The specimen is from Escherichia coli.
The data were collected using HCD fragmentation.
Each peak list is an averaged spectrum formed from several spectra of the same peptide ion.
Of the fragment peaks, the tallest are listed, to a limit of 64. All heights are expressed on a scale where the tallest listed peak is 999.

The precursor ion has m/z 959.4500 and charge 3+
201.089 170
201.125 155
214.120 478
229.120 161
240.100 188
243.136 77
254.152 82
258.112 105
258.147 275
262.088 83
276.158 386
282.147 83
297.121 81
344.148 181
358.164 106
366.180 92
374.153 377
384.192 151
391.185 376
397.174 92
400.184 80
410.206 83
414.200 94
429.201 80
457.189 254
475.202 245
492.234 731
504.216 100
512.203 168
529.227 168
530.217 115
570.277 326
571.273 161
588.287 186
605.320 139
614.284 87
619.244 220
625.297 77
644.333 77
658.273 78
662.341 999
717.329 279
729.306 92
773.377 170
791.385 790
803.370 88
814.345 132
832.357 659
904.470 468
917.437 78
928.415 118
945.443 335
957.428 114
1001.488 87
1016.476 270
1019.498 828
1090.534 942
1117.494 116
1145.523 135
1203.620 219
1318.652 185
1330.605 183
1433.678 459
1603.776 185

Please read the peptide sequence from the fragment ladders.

The precursor m/z of 959.4500 at charge 3+ translates to a neutral mass of 2875.328 Da.

From a start of water plus a proton (19.018), the y ions read from the C-terminal end:
y2 276.158: +257.140 = perhaps E + K, or R + T (order unknown)
y3 391.185: +115.027 = D
y4 492.234: +101.049 = T
y5 605.320: +113.086 = L/I
y6 662.341: +57.021 = G
y7 791.385: +129.044 = E
y8 904.470: +113.085 = L/I
y9 1019.498: +115.028 = D
y10 1090.534: +71.036 = A
y11 1203.620: +113.086 = L/I
y12 1318.652: +115.032 = D
y13 1433.678: +115.026 = D
y15 1603.776: +170.098 = perhaps A + V, or G + L/I (order unknown)
How far from the last y ion to MH+? 1272.56 = residues not identified by this step

b ladder (N-terminus first), start = proton (1.007):
b2 214.120: +213.113 = perhaps G + R, or N + V (order unknown)
b? 374.153: +160.033 = perhaps C + G (order unknown)
b? 475.202: +101.049 = T
b? 588.287: +113.085 = L/I
b? 717.329: +129.042 = E
b? 832.357: +115.028 = D
b? 945.443: +113.086 = L/I
b? 1016.476: +71.033 = A
b? 1145.523: +129.047 = E
b? 1330.605: +185.082 = perhaps A + N, or G + Q (order unknown)

Joining the ladders at b 1145.523 and y 1603.776: 128.04 = Q
Joining the ladders at b 1330.605 and y 1603.776: 57.04 = G
Joining the ladders at b 1330.605 and y 1433.678: 113.06 = L/I

Together the steps give [213.113 Da][160.033 Da]TLEDLAEQGLDDLADLEGLTD[257.140 Da], with each open stretch written as its mass. L stands for leucine or isoleucine, which have the same mass.

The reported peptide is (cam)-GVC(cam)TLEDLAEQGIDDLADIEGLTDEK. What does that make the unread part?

(cam)-GV accounts for the 213.113 gap (calc. 213.111).
C(cam) accounts for the 160.033 gap (calc. 160.031).
EK accounts for the 257.140 gap (calc. 257.138).
The whole peptide comes to 2875.328 Da, against 2875.328 measured.

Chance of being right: 0.99
Peak identities:
662.341	y6
1090.534	y10
1019.498	y9
791.385	y7
492.234	y4
832.357	b7
214.120	b2
904.470	y8
1433.678	y13
276.158	y2
374.153	b3
391.185	y3
945.443	b8
570.277	b5-H2O
717.329	b6
258.147	y2-H2O
1016.476	b9
457.189	b4-H2O
475.202	b4
1203.620	y11
240.100	int EQ-H2O
588.287	b5
1318.652	y12
1603.776	y15
1330.605	b12
344.148	int IDD
773.377	y7-H2O
201.089	int AE
571.273	b5-H2O iso1
229.120	int DL
201.125	int DL-CO
605.320	y5
1145.523	b10
814.345	b7-H2O
358.164	int LED
258.112	int EQ
504.216	int C(cam)TLE
414.200	int QGID
1001.488	y9-H2O
262.088	int C(cam)T
429.201	int EDLA
917.437	a8
243.136	int LE
644.333	y6-H2O